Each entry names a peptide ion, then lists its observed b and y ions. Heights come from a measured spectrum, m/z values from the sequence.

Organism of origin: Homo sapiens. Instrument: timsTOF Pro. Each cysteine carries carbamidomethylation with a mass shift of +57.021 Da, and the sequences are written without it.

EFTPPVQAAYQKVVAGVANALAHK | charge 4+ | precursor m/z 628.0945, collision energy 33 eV
440.7536 100 y(9)²⁺
468.2929 57 y(4)
525.8063 60 y(11)²⁺
539.3300 60 y(5)
724.4100 57 y(7)
730.3826 78 b(13)²⁺
880.4999 82 y(9)
951.5370 42 y(10)
969.5496 49 y(19)²⁺
1050.6055 54 y(11)

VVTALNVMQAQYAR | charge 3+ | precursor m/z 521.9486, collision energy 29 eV
300.1918 45 b(3)
409.2194 28 y(3)
484.3130 59 b(5)
537.2780 55 y(4)
598.3559 34 b(6)
608.3151 100 y(5)
697.4243 31 b(7)
736.3737 65 y(6)
867.4141 47 y(7)
956.5234 51 b(9)
966.4825 40 y(8)
1080.5255 45 y(9)

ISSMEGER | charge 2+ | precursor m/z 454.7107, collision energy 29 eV
304.1616 29 y(2)
361.1830 25 y(3)
490.2256 26 y(4)
621.2661 34 y(5)
708.2981 100 y(6)
795.3301 96 y(7)

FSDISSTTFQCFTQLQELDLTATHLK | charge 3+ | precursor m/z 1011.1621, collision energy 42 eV
350.1347 100 b(3)
397.2558 51 y(3)
463.2187 62 b(4)
670.3882 28 y(6)
738.3304 49 b(7)
839.3781 27 b(8)
959.4906 46 y(16)²⁺
1097.0541 64 y(18)²⁺
1140.6260 36 y(10)
1198.1018 54 y(20)²⁺
1285.1338 63 y(22)²⁺
1381.7686 28 y(12)
1399.1893 46 y(24)²⁺

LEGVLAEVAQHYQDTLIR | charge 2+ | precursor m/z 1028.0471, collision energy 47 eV
243.1339 23 b(2)
288.2030 58 y(2)
300.1554 100 b(3)
399.2238 72 b(4)
401.2871 34 y(3)
502.3347 34 y(4)
583.3450 60 b(6)
712.3876 26 b(7)
745.4203 47 y(6)
811.4560 32 b(8)
908.4836 13 y(7)
1010.5517 32 b(10)
1045.5425 47 y(8)
1147.6106 44 b(11)
1173.6011 49 y(9)
1244.6382 71 y(10)
1310.6740 39 b(12)

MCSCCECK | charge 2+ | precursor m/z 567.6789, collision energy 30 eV
292.0784 39 b(2)
307.1435 28 y(2)
379.1104 36 b(3)
436.1860 27 y(3)
539.1411 6 b(4)
596.2167 15 y(4)
699.1718 23 b(5)
756.2473 65 y(5)
828.2144 21 b(6)
843.2794 100 y(6)
1003.3100 85 y(7)

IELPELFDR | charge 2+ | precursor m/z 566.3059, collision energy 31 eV
243.1339 21 b(2)
356.2180 19 b(3)
437.2143 17 y(3)
550.2984 8 y(4)
679.3409 35 y(5)
776.3937 100 y(6)
889.4778 51 y(7)
1018.5204 11 y(8)

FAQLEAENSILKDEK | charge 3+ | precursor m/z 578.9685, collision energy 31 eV
347.1714 30 b(3)
519.2773 62 y(4)
632.3614 100 y(5)
638.3250 38 y(11)²⁺
694.8670 22 y(12)²⁺
745.4454 24 y(6)
758.8963 46 y(13)²⁺
990.4527 30 b(9)
1075.5630 27 y(9)